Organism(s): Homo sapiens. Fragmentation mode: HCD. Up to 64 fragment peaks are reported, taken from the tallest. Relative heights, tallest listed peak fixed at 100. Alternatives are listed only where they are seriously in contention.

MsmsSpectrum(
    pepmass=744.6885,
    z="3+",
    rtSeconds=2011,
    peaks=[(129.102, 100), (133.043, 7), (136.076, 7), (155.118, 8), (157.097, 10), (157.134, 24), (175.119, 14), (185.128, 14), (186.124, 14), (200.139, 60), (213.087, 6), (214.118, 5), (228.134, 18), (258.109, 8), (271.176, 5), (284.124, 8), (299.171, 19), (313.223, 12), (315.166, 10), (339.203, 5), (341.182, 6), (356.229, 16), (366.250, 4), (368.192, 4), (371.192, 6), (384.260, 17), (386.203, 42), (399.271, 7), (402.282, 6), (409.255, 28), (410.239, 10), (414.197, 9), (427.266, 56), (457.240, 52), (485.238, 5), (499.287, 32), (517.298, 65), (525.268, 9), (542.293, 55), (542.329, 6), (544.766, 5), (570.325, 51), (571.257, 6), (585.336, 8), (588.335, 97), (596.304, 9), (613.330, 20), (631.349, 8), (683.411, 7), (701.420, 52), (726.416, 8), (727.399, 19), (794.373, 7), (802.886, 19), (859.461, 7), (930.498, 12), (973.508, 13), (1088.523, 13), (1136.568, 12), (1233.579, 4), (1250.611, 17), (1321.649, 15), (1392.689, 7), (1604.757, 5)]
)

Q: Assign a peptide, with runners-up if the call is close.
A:
- AINVDDPDAANYNDINDVKR (confident)

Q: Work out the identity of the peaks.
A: 136.076 -> Y immonium; 157.134 -> a2; 175.119 -> y1; 185.128 -> b2; 258.109 -> internal-DAA; 271.176 -> a3; 284.124 -> internal-PDA; 299.171 -> b3; 402.282 -> y3; 457.240 -> internal-NDVK; 631.349 -> y5; 794.373 -> y14-17^2; 802.886 -> y14^2; 859.461 -> y7; 973.508 -> y8; 1136.568 -> y9; 1233.579 -> y10-17; 1250.611 -> y10; 1321.649 -> y11; 1392.689 -> y12; 1604.757 -> y14

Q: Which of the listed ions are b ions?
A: b2 and b3.